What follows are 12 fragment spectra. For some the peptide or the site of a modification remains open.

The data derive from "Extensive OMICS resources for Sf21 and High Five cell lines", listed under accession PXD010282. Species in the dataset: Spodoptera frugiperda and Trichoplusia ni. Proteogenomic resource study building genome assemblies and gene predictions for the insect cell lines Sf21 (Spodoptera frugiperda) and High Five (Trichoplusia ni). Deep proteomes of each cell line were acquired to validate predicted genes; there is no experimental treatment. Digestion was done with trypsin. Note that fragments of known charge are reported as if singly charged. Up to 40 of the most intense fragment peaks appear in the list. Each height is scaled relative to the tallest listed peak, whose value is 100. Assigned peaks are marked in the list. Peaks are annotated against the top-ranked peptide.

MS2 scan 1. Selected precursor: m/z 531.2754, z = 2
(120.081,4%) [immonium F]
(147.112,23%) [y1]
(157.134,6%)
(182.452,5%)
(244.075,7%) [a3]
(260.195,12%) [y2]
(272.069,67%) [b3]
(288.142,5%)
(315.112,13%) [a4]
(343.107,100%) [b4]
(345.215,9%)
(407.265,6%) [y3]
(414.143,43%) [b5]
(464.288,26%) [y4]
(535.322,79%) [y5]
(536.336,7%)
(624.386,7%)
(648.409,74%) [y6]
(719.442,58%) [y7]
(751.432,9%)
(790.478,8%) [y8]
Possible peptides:
1) C(+39.99)GAAAIAGFLK (prob. 0.70)

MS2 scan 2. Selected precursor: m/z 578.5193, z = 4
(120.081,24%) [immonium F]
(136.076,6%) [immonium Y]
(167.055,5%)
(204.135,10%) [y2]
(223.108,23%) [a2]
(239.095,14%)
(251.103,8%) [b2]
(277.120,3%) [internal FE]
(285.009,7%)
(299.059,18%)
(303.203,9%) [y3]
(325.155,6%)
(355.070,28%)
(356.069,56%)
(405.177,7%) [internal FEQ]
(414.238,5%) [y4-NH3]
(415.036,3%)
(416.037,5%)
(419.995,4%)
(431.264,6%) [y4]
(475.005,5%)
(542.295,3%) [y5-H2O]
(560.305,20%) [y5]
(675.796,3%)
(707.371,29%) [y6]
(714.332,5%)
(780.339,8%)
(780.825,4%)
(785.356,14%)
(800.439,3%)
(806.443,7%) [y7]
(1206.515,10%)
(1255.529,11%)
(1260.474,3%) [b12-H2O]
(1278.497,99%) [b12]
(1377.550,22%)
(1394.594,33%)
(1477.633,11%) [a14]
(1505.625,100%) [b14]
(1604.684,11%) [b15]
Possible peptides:
1) SYVSGFTPSQADVQVFEQVGK with a calcium ion in place of two protons (+37.947 Da); the site is not settled (prob. 0.90)

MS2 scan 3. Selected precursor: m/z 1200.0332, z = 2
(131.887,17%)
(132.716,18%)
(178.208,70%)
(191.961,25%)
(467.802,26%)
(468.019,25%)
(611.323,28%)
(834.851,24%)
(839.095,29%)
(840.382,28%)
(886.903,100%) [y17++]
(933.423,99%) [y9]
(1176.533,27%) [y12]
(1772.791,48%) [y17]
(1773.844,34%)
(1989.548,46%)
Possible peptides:
1) ISM(+15.99)FMPPWTDTAAPSSSNANEK as its M+1 isotope (prob. 0.30)
2) ISMFM(+15.99)PPWTDTAAPSSSNANEK as its M+1 isotope (prob. 0.30)
These differ only in where the modification sits.

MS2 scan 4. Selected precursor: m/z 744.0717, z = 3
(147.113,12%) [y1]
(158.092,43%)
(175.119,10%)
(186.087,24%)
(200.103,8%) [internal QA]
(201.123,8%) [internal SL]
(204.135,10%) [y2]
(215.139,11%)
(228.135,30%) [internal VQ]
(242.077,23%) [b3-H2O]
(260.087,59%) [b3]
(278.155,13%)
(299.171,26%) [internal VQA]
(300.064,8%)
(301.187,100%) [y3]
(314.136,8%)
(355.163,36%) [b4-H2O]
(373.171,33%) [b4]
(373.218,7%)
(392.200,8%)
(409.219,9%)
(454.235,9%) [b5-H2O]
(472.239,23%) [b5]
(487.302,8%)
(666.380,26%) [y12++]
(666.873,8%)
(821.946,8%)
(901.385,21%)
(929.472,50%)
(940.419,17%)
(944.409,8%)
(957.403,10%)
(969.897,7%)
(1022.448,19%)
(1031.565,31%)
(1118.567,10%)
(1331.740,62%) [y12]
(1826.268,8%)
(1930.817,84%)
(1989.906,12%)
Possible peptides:
1) DGSLVVQAQPTQLHQINVPGK as its M+1 isotope (prob. 0.90)

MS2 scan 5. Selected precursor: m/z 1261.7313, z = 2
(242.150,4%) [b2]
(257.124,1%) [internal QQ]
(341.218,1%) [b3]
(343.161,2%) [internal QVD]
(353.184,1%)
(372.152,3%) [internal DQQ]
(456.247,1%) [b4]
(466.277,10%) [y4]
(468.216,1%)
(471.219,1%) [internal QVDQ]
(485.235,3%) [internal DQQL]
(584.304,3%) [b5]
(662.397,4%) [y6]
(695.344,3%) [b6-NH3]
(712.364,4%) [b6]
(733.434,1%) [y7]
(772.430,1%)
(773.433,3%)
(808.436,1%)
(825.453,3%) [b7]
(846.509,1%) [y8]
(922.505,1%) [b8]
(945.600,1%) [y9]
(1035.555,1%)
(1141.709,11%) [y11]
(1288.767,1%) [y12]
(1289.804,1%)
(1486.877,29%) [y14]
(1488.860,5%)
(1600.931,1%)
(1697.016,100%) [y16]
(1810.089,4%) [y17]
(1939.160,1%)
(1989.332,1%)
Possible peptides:
1) LQVDQQLPLPTFPVVLAPVPPPR as its M+1 isotope (prob. 0.99)

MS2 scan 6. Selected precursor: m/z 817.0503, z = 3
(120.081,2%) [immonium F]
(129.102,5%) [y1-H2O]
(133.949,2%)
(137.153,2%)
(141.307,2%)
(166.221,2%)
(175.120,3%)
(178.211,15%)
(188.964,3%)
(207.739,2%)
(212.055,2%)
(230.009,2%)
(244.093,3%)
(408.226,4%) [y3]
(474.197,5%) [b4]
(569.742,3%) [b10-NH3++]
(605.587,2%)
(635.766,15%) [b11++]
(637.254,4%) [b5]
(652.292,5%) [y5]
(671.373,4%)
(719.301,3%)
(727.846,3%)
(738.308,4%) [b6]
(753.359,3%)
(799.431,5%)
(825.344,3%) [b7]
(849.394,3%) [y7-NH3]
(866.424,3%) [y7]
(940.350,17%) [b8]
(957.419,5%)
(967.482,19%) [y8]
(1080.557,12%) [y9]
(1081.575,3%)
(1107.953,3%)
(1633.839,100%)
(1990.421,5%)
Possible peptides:
1) RSN(+0.98)DYTSDKSDVITLTDENFK (prob. 0.95)

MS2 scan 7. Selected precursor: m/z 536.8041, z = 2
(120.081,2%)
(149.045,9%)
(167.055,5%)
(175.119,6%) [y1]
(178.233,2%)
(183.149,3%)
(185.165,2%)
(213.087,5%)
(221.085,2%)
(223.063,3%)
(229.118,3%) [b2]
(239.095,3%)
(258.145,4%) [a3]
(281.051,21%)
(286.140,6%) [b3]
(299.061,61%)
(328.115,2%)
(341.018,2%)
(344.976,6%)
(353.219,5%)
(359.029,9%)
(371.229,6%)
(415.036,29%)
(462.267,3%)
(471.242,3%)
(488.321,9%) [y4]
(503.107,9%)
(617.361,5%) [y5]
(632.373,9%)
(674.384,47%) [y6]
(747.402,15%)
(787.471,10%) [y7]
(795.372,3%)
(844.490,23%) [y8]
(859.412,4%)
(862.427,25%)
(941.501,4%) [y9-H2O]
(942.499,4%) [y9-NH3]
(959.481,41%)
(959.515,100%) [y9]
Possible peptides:
1) IN(+0.98)GLGETIVR (prob. 0.99)

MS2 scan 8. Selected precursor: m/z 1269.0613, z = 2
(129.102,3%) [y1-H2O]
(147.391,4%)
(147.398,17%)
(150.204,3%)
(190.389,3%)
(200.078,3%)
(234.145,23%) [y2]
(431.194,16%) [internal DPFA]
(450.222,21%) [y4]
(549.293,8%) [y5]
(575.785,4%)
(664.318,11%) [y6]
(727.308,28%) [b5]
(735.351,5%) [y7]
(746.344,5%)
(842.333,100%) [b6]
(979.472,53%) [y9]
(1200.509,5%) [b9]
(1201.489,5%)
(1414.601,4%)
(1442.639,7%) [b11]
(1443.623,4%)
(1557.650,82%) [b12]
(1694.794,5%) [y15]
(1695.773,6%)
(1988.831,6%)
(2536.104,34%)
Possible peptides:
1) DYRYEDPFNIEDPFADVTDSK as its M+1 isotope (prob. 0.99)

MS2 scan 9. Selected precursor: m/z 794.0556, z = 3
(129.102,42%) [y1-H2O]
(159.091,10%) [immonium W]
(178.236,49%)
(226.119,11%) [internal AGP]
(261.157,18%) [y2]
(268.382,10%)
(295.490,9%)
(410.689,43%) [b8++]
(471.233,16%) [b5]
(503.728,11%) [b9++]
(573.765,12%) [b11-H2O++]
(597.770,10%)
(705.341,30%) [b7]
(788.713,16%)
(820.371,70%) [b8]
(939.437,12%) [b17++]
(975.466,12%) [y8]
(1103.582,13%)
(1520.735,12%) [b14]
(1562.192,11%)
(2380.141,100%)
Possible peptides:
1) REGAGPHN(+0.98)WGTLKDEIDELNK (prob. 0.90)

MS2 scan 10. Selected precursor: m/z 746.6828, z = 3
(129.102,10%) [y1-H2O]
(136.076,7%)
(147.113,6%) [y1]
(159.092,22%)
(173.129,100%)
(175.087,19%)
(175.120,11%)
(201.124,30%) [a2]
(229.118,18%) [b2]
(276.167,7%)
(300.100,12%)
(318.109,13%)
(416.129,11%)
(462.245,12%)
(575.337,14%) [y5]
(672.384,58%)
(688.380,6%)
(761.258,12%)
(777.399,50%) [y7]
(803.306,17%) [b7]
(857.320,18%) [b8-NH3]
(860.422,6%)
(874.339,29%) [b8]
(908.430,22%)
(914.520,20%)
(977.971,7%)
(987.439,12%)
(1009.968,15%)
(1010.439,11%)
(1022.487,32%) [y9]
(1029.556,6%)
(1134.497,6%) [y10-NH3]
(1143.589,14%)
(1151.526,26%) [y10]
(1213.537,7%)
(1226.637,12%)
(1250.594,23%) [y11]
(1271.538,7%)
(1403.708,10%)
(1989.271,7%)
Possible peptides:
1) IDEDSNEAIVENMSDDSLIK as its M+1 isotope (prob. 0.90)

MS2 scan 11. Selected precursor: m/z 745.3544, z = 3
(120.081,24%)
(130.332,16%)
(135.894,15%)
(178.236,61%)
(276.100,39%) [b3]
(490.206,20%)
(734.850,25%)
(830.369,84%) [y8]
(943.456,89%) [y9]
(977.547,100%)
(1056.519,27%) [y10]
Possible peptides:
1) SGMLAAEAAM(+15.99)DLIISGEASHDK as its M+1 isotope (prob. 0.60)

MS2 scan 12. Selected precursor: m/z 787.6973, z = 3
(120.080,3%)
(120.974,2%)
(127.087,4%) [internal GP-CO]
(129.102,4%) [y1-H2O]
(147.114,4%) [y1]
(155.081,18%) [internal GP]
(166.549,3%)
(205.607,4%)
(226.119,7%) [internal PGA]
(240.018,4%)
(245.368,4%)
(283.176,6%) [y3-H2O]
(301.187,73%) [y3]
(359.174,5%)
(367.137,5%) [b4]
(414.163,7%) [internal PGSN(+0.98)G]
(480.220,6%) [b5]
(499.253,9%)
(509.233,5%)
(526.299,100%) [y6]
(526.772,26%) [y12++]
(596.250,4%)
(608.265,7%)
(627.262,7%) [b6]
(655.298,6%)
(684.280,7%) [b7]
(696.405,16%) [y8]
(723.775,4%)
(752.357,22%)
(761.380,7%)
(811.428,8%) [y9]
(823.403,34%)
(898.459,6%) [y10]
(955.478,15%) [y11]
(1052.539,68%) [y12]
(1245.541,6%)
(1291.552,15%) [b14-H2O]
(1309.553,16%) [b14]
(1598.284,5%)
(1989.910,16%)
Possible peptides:
1) GDHGLM(+15.99)GPPGTDGTPGSN(+0.98)GIPGAPGK (prob. 0.90)